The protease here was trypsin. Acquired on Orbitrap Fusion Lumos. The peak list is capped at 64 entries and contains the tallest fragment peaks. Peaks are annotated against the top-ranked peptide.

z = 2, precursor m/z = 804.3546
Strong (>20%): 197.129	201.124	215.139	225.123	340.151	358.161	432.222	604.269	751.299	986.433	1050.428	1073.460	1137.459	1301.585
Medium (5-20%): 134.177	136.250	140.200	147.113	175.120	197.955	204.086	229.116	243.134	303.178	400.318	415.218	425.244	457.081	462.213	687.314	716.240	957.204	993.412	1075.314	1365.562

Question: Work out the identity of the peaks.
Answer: y1 (175.120), y3 (303.178), y4 (432.222), y6 (604.269), y7 (751.299), y9 (993.412), y10 (1050.428), y11 (1137.459), y13 (1365.562), b2 (243.134), b3 (358.161), y11-CH4SO (1073.460), b2-H2O (225.123), b3-H2O (340.151), b9-H2O (986.433), a2 (215.139), internal IS (201.124), internal LD (229.116)

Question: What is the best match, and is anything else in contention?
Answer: ELDISGNQM(+15.99)GDEGAR, probability 99%

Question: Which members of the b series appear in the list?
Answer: b2 and b3.

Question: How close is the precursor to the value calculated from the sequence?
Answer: Referenced to the computed m/z of 804.3519, the error is +3.3 ppm.

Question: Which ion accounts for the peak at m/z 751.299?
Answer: The signal at m/z 751.299 is annotated y7: the last 7 residues (MGDEGAR), charge 1+.